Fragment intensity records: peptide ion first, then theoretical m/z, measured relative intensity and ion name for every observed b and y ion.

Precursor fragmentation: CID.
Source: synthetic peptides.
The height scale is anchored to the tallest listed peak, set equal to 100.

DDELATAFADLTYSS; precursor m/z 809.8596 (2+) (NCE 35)
[356.1452:5] y3|[360.1038:5] b3|[457.1929:13] y4|[473.1878:5] b4|[544.2249:11] b5
[570.2770:6] y5|[645.2726:17] b6|[685.3039:23] y6|[716.3098:29] b7|[756.3410:100] y7
[863.3781:23] b8|[903.4094:50] y8|[934.4153:15] b9|[974.4465:20] y9|[1049.4421:6] b10
[1075.4943:27] y10|[1146.5314:10] y11|[1162.5262:8] b11|[1259.6154:3] y12|[1263.5740:9] b12
[1388.6580:1] y13|[1426.6372:9] b13|[1503.6849:1] y14

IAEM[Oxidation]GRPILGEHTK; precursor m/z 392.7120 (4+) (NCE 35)
[129.0780:1] y3^3+|[147.1128:1] y1|[172.0922:1] y4^3+|[185.1284:15] b2|[191.0993:1] y5^3+
[193.1133:2] y3^2+|[228.7940:1] y6^3+|[248.1605:2] y2|[257.6346:1] y4^2+|[286.1454:4] y5^2+
[314.1711:1] b3|[337.6682:2] b6^2+|[342.6874:5] y6^2+|[350.8733:1] y9^3+|[369.8805:3] y10^3+
[385.2194:8] y3|[386.1945:4] b7^2+|[399.2294:1] y7^2+|[418.8923:11] y11^3+|[442.7366:19] b8^2+
[447.7558:7] y8^2+|[461.2065:1] b4|[461.9065:100] y12^3+|[474.5784:3] b13^3+|[485.5855:3] y13^3+
[499.2786:2] b9^2+|[514.2620:3] y4|[518.2279:1] b5|[525.8063:1] y9^2+|[527.7893:2] b10^2+
[554.3171:24] y10^2+|[571.2834:21] y5|[592.3106:1] b11^2+|[627.8348:48] y11^2+|[674.3290:1] b6
[684.3675:9] y6|[692.3561:3] y12^2+|[771.3818:1] b7|[797.4516:1] y7|[884.4658:1] b8
[894.5043:1] y8

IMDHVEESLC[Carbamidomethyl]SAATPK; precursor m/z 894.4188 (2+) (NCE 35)
[345.2133:8] y3|[360.1588:1] b3|[416.2504:2] y4|[424.2207:1] y8^2+|[471.2053:1] b8^2+
[487.2875:2] y5|[497.2177:12] b4|[527.7473:1] b9^2+|[532.2581:1] y10^2+|[574.3195:8] y6
[596.2861:39] b5|[651.2787:1] b11^2+|[686.7972:1] b12^2+|[714.8430:36] y13^2+|[722.3158:1] b13^2+
[725.3287:21] b6|[734.3502:19] y7|[772.3565:31] y14^2+|[837.8767:11] y15^2+|[847.4342:12] y8
[854.3713:28] b7|[934.4662:29] y9|[941.4033:6] b8|[1054.4874:9] b9|[1063.5088:30] y10
[1192.5514:100] y11|[1214.5181:8] b10|[1291.6199:37] y12|[1301.5500:4] b11|[1372.5872:7] b12
[1428.6787:3] y13|[1443.6243:18] b13|[1543.7057:4] y14|[1544.6720:28] b14

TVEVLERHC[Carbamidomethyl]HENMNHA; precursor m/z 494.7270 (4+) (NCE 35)
[171.0820:1] y3^2+|[201.1234:3] b2|[227.1139:1] y2|[236.6023:1] y4^2+|[322.1785:1] b8^3+
[330.1660:1] b3|[338.1290:1] y8^3+|[341.1568:1] y3|[358.1451:1] y6^2+|[375.5221:1] b9^3+
[414.2347:1] b7^2+|[421.2084:1] b10^3+|[426.6745:1] y7^2+|[429.2344:1] b4|[482.7642:1] b8^2+
[502.2369:1] b12^3+|[506.6898:1] y8^2+|[516.5579:1] y12^3+|[542.3184:1] b5|[545.9171:1] b13^3+
[562.7795:1] b9^2+|[575.2193:1] y9^2+|[592.5948:100] y14^3+|[625.6177:5] y15^3+|[629.6177:1] b15^3+
[631.3090:1] b10^2+|[653.2698:1] y10^2+|[671.3610:1] b6|[695.8303:1] b11^2+|[715.2828:1] y6
[717.7911:1] y11^2+|[774.3331:1] y12^2+|[818.3719:1] b13^2+|[823.8674:1] y13^2+|[827.4622:1] b7
[852.3417:1] y7|[875.3934:1] b14^2+|[888.3887:1] y14^2+|[964.5211:1] b8|[1012.3724:1] y8
[1149.4313:1] y9

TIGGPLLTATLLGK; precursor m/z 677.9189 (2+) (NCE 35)
[204.1343:3] y2|[215.1390:8] b2|[272.1605:1] b3|[317.2183:4] y3|[329.1819:4] b4
[352.2211:1] y7^2+|[426.2347:1] b5|[430.3024:3] y4|[513.8315:10] y10^2+|[531.3501:6] y5
[539.3188:4] b6|[542.3422:4] y11^2+|[570.8530:27] y12^2+|[602.3872:9] y6|[627.3950:2] y13^2+
[652.4028:7] b7|[703.4349:35] y7|[753.4505:1] b8|[816.5189:13] y8|[824.4876:2] b9
[925.5353:1] b10|[929.6030:1] y9|[1026.6558:26] y10|[1038.6194:1] b11|[1083.6772:8] y11
[1140.6987:100] y12|[1151.7035:3] b12|[1208.7249:1] b13|[1253.7827:1] y13

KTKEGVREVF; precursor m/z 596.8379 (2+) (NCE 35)
[230.1499:12] b2|[265.1547:1] y2|[272.6581:1] b5^2+|[322.1923:1] b6^2+|[325.1870:1] y5^2+
[358.2449:8] b3|[394.1973:1] y3|[400.2429:4] b7^2+|[418.2191:1] y7^2+|[464.7642:12] b8^2+
[482.2665:32] y8^2+|[487.2875:13] b4|[514.2984:100] b9^2+|[532.7904:60] y9^2+|[544.3090:3] b5
[550.2984:16] y4|[643.3774:5] b6|[649.3668:5] y5|[706.3882:58] y6|[799.4785:6] b7
[835.4308:56] y7|[928.5211:2] b8|[963.5258:38] y8|[1027.5895:3] b9|[1064.5735:46] y9

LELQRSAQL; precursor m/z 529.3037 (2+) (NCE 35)
[243.1339:33] b2|[260.1605:8] y2|[287.6690:1] y5^2+|[320.6925:1] b5^2+|[331.1976:2] y3
[351.6983:1] y6^2+|[356.2180:6] b3|[364.2085:1] b6^2+|[399.7271:12] b7^2+|[408.2403:32] y7^2+
[418.2296:5] y4|[463.7563:100] b8^2+|[472.7616:5] y8^2+|[484.2766:5] b4|[574.3307:15] y5
[640.3777:12] b5|[702.3893:16] y6|[727.4097:6] b6|[798.4468:32] b7|[815.4734:45] y7
[926.5054:6] b8|[944.5160:2] y8

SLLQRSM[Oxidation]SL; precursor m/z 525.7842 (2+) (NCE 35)
[201.1234:25] b2|[219.1339:18] y2|[305.1549:1] y5^2+|[314.2074:15] b3|[343.2032:1] b6^2+
[366.1693:5] y3|[369.1842:1] y6^2+|[416.7209:19] b7^2+|[425.7262:100] y7^2+|[442.2660:12] b4
[453.2014:13] y4|[460.2369:33] b8^2+|[482.2682:4] y8^2+|[598.3671:22] b5|[609.3025:29] y5
[685.3992:8] b6|[737.3610:49] y6|[832.4346:39] b7|[850.4451:44] y7|[919.4666:3] b8
[963.5292:1] y8